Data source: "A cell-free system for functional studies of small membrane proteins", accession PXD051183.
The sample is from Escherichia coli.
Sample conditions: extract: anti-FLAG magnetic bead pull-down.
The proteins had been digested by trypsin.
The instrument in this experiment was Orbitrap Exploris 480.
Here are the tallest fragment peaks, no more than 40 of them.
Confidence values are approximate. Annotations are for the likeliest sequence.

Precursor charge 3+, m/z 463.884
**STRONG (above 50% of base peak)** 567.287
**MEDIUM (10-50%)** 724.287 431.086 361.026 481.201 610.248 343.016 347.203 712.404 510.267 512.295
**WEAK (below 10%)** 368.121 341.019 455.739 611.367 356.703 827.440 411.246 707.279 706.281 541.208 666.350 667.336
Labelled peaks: y3 +TAR 347.203; y4 +Y 510.267; y5 +G 567.287; y6 +V 666.350; b3 +HN(deam)D 368.121; b4 +L 481.201; b5 +E 610.248; b6 +N 724.287; b6-H2O 706.281
Proposed peptide: HN(deam)DLENVGYTAR
Estimated confidence: fairly confident
Other contenders: none in contention
Calculated monoisotopic mass: 1388.6321 Da; Matched intensity: 57%; Backbone bonds with an ion: 7 of 11; Precursor neutral mass: 1388.630 Da; Residues whose order the peaks leave open: H1-D3, T10-R12